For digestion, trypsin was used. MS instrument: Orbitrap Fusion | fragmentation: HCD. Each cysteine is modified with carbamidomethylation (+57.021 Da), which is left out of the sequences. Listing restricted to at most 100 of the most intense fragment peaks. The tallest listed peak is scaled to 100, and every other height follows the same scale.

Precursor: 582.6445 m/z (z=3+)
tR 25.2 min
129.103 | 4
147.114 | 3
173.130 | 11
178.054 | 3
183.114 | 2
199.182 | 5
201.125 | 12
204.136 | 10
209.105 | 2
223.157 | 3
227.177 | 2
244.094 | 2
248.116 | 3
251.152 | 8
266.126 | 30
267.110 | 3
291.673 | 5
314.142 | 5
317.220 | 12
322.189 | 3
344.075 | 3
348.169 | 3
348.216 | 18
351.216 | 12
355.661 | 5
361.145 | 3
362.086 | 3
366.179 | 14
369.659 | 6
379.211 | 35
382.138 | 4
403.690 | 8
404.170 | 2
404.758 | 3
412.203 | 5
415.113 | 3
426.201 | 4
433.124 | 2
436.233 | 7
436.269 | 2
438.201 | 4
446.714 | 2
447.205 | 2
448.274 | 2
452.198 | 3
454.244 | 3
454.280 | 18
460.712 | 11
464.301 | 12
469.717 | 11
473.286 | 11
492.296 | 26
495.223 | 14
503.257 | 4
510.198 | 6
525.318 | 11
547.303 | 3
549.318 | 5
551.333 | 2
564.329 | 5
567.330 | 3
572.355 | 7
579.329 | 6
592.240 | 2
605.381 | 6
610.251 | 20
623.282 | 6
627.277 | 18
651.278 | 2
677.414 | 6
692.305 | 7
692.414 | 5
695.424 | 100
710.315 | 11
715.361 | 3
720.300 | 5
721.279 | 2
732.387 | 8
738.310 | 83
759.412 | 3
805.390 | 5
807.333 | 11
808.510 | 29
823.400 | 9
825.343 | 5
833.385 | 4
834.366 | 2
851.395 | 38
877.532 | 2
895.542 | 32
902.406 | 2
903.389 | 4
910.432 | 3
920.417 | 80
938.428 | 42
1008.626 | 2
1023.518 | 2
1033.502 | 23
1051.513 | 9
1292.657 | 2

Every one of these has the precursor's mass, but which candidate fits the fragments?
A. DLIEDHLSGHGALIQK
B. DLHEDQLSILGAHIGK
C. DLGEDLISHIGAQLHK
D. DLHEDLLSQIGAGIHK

The answer is B, DLHEDQLSILGAHIGK. A count of matched b and y ions gives 2 for A, 27 for B, 3 for C and 13 for D.

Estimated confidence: very high
Fragment assignments: 695.424 (y7); 738.310 (b6); 920.417 (b8-H2O); 938.428 (b8); 851.395 (b7); 379.211 (int LGAH); 895.542 (y9); 266.126 (int GAH); 808.510 (y8); 1033.502 (b9-H2O); 610.251 (b5); 454.280 (y4); 348.216 (y7++); 366.179 (b3); 495.223 (b4); 201.125 (a2); 317.220 (y3); 710.315 (a6); 469.717 (b8++); 525.318 (y5); 460.712 (b8-H2O++); 204.136 (y2); 1051.513 (b9); 823.400 (a7); 251.152 (int LH); 369.659 (b6++); 510.198 (int HEDQ); 291.673 (y6++); 720.300 (b6-H2O); 199.182 (int IL-CO); 426.201 (b7++); 382.138 (int HED); 833.385 (b7-H2O); 129.103 (y1-H2O); 223.157 (int LH-CO); 248.116 (b4++); 348.169 (b3-H2O); 322.189 (int AHI); 267.110 (int HE); 147.114 (y1); 361.145 (b6-NH3++); 404.758 (y8++); 910.432 (a8); 759.412 (y14++); 715.361 (b13++); 1292.657 (b12); 721.279 (b6-NH3); 1008.626 (y10); 834.366 (b7-NH3); 592.240 (b5-H2O); 227.177 (int IL); 1023.518 (a9); 436.269 (y4-H2O); 877.532 (y9-H2O); 448.274 (y9++); 244.094 (int DQ); 209.105 (int AH)